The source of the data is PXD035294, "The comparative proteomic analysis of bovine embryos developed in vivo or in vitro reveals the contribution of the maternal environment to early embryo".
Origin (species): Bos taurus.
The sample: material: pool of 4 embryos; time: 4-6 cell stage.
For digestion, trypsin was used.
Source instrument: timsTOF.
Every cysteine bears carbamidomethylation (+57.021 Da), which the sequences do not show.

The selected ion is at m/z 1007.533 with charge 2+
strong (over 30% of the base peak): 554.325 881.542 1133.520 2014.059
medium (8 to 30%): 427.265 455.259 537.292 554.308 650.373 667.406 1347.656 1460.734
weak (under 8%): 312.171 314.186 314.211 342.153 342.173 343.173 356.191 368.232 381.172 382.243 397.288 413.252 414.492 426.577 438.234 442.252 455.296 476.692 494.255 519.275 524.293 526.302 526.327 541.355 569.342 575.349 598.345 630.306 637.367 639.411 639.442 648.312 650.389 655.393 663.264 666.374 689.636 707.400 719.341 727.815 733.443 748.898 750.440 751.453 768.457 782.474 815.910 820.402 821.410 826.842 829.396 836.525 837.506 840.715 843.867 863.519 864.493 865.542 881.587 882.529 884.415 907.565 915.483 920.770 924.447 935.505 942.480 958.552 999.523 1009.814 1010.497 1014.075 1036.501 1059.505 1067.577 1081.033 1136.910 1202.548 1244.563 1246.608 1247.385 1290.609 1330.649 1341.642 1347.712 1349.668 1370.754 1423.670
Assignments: 342.173: internal AGNV; 356.191: b4; 427.265: a5; 438.234: b5-NH3; 455.259: b5; 519.275: y5; 537.292: b6-NH3; 554.325: b6; 630.306: y6-H2O; 639.411: a7; 648.312: y6; 650.389: b7-NH3; 667.406: b7; 719.341: y7; 750.440: b8-H2O; 768.457: b8; 820.402: y8; 863.519: b9-H2O; 881.542: b9; 915.483: y18²⁺; 942.480: y19-NH3²⁺; 1133.520: y11; 1246.608: y12; 1330.649: y13-NH3; 1347.656: y13; 1460.734: y14; 2014.059: precursor
Sequence: IAGNVVITLPTDTAELDGSK
Match confidence: 99%
Runners-up: none
Modified residues: none
Cleavages seen: 11 of 19
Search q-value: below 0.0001
Protein match: KIAA0319 like (KIAA0319L, A0AAA9SJ57)
Location: 703-722
Stretches of unproven order: I1-A2, G3-N4, P10-D12, L16-K20